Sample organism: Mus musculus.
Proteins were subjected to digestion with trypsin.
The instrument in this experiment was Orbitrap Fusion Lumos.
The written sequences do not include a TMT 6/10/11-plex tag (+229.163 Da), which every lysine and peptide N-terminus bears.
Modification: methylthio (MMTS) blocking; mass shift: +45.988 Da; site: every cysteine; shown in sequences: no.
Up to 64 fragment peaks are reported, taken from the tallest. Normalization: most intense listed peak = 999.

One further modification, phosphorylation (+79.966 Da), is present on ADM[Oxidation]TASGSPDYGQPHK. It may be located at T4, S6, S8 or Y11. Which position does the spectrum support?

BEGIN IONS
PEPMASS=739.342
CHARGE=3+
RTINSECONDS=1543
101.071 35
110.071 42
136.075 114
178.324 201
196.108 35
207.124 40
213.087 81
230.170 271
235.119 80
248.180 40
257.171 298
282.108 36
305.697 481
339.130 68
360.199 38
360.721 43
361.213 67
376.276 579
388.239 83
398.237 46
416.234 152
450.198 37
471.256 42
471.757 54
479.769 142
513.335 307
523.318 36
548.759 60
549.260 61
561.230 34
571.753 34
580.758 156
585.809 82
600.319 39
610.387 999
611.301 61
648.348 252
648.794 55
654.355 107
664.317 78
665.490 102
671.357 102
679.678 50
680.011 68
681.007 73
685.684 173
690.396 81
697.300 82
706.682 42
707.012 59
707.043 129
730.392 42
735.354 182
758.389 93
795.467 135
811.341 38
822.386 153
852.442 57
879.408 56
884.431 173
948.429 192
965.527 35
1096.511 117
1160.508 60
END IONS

S8 accounts for b(6) at 822.386 and b(7) at 879.408, which S6 cannot do. The evidence from y(6)²⁺ at 479.769 and y(8)²⁺ at 585.809 fits S8 and not Y11. The fragment evidence, b(4) at 664.317, b(5) at 735.354 and b(6) at 822.386, agrees with S8 but not with T4. Site: S8. Peptide: ADM[Oxidation]TASGS[Phospho]PDYGQPHK.

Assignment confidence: 0.99
Fragment assignments: 376.276 -> y(1), 513.335 -> y(2), 257.171 -> y(2)²⁺, 610.387 -> y(3), 305.697 -> y(3)²⁺, 795.467 -> y(5), 398.237 -> y(5)²⁺, 479.769 -> y(6)²⁺, 585.809 -> y(8)²⁺, 416.234 -> b(2), 664.317 -> b(4), 735.354 -> b(5), 822.386 -> b(6), 879.408 -> b(7), 361.213 -> y(4)-NH3²⁺, 471.256 -> y(6)-NH3²⁺, 600.319 -> b(4)-CH4SO, 671.357 -> b(5)-CH4SO, 758.389 -> b(6)-CH4SO, 948.429 -> b(8)-H3PO4, 1160.508 -> b(10)-H3PO4, 388.239 -> a(2), 706.682 -> precursor-H3PO4³⁺, 207.124 -> int(PH-CO), 213.087 -> int(PD), 235.119 -> int(PH), 561.230 -> int(PDYGQ), 101.071 -> immonium Q, 110.071 -> immonium H, 136.075 -> immonium Y, 230.170 -> whole tag, 707.012 -> precursor-H3PO4³⁺+i